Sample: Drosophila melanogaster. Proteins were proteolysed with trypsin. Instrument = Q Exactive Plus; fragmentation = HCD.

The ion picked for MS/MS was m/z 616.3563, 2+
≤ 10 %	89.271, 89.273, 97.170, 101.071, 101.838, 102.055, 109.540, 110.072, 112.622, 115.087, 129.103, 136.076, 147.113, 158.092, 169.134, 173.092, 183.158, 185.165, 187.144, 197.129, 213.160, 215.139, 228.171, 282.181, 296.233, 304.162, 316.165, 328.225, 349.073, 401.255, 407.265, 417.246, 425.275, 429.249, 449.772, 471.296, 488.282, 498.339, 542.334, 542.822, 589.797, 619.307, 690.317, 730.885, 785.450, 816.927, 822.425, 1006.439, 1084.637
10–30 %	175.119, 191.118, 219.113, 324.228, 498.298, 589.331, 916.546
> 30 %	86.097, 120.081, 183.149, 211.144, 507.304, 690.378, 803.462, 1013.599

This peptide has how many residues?
The peptide is 11 residues long.

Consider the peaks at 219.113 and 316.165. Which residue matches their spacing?
With a residue mass of 97.053, proline (P) matches the gap of 97.052.

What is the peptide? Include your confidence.
FAPLLTTALER
Confidence in the match: near certain

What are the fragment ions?
y1	175.119
y2	304.162
y3	417.246
y4	488.282
y5	589.331
y6	690.378
y7	803.462
y8	916.546
y9	1013.599
y9++	507.304
y10	1084.637
y10++	542.822
b2	219.113
b3	316.165
b4	429.249
b5	542.334
y1-NH3	158.092
y7-H2O	785.450
y8-H2O++	449.772
y9-H2O++	498.298
a2	191.118
a4	401.255
TA internal	173.092
PL-CO internal	183.149
LT-CO internal	187.144
LT-H2O internal	197.129
PL internal	211.144
LT internal	215.139
APL internal	282.181
PLL internal	324.228
LLT internal	328.225
PLLT internal	425.275
imm L/I	86.097
imm E	102.055
imm F	120.081

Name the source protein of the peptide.
tRNA (32-2'-O)-methyltransferase regulator THADA (THADA, Q9VWB9), residues 174 to 184.

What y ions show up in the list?
y1, y2, y3, y4, y5, y6, y7, y8, y9 and y10.

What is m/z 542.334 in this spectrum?
The peak at m/z 542.334 belongs to b5, i.e. the first 5 residues (FAPLL), charge 1+.